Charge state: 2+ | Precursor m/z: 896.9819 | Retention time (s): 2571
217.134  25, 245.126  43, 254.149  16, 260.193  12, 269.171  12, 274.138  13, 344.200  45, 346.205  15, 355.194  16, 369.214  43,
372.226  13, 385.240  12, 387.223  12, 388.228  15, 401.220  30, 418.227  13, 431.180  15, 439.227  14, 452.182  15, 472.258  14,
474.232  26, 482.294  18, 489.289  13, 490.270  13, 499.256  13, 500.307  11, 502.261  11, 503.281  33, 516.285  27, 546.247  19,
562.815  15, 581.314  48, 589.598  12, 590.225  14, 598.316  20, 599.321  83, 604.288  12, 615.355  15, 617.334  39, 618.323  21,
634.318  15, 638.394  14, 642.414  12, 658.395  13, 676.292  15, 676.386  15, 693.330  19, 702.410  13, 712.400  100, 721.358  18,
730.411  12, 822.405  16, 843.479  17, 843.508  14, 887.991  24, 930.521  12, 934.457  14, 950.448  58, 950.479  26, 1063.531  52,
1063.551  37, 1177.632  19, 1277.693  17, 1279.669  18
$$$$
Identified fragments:
y2: 260.193
y4: 503.281
y5: 634.318
y6: 721.358
y7: 822.405
y9: 950.448
y10: 1063.551
y12: 1277.693
b2: 245.126
b3: 344.200
b5: 516.285
b6: 617.334
b7: 730.411
b8: 843.508
b6-H2O: 599.321
b7-H2O: 712.400
a2: 217.134
precursor-H2O^2: 887.991
internal-TATI: 387.223
Proposed sequence: PFVTATIIGATSMDQLK
Confidence in the match: 99%
Molecular formula: C80H133N19O25S
Source protein: Tas protein (CCNA_03777, A0A0H3CEA3)
Location: 304-320
Taxon: Caulobacter vibrioides
Measured neutral mass: 1791.949 Da
Stretches of unproven order: P1-F2, T4-A5, G9-A10, D14-Q15, L16-K17

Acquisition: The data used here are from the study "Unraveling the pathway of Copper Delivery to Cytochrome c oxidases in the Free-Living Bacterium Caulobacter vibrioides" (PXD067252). Sample organism: Caulobacter vibrioides NA1000. Sample details: strain: NA1000; material: whole cells. Peptides were generated by digestion with trypsin. Data acquired on timsTOF Pro.